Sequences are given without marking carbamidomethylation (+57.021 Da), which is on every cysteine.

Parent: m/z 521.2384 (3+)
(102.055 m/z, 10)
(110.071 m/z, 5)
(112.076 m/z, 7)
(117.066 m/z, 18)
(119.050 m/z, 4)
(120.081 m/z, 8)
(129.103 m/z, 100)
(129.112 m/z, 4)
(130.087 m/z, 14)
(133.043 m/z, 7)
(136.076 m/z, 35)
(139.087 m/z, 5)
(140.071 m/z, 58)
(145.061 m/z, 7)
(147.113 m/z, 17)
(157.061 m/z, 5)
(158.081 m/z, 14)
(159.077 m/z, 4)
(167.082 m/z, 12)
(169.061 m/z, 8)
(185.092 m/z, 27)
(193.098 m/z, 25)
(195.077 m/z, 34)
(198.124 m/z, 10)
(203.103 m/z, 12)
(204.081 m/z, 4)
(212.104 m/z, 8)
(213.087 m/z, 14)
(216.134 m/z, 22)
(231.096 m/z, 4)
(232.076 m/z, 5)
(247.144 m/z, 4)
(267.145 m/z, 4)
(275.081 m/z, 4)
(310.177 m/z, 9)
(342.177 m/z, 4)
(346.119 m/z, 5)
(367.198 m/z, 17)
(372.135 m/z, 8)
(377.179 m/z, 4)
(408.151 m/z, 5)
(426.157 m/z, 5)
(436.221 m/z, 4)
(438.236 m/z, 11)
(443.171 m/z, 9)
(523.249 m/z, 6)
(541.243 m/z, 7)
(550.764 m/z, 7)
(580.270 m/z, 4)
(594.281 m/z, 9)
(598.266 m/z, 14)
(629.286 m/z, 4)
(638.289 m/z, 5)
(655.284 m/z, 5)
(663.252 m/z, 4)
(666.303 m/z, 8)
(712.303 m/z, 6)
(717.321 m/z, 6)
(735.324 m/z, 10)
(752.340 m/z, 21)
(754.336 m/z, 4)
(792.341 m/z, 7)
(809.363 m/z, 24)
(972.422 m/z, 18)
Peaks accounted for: none made
Peptide matches: unknown
Neutral mass: 1560.693 Da

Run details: Species in the dataset: Escherichia coli and Homo sapiens. The sample: strain: HEK-293; material: cells; method: Q Exactive, data-dependent HCD, unlabeled. Digestion: trypsin. Fragmentation method: HCD.